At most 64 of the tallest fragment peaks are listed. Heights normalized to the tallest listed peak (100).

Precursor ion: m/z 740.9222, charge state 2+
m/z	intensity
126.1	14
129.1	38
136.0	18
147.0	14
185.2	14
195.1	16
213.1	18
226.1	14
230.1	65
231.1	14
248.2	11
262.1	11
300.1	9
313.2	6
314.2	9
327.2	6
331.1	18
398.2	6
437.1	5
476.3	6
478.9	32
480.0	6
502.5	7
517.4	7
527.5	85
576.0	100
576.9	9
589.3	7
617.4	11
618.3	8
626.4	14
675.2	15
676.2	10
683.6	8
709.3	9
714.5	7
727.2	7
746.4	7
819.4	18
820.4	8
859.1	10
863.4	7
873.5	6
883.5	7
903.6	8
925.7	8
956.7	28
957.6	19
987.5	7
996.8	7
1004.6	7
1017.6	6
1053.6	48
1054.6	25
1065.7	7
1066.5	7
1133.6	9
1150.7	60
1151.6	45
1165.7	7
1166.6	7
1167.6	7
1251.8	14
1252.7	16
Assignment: TQTPPPLASLNITK
Confidence: near certain, 99%
Modified residues: none | Monoisotopic mass: 1479.8297 Da | Explained intensity: 63% | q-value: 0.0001 | Observed mass: 1479.830 Da | Order not shown by the fragments: T1-Q2, P6-L7, A8-I12
What each peak is: 147.0 (y1+), 248.2 (y2+), 746.4 (y7+), 956.7 (y9+), 478.9 (y9++), 1053.6 (y10+), 527.5 (y10++), 1150.7 (y11+), 576.0 (y11++), 1251.8 (y12+), 626.4 (y12++), 230.1 (b2+), 331.1 (b3+), 129.1 (y1-H2O+), 1133.6 (y11-NH3+), 213.1 (b2-NH3+), 313.2 (b3-H2O+), 314.2 (b3-NH3+), 957.6 (y9+ isotope), 1054.6 (y10+ isotope), 1151.6 (y11+ isotope)

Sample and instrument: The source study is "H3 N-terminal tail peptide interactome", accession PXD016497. The specimen is from Xenopus laevis. Recorded for this sample: material: egg extract; extract: biotinylated H3.3 N-terminal tail peptide pull-down, streptavidin beads. Peptides were generated by digestion with trypsin. Note that the data were acquired on Orbitrap Fusion with HCD fragmentation. Fragments were measured at unit resolution, so match them within 0.5 m/z.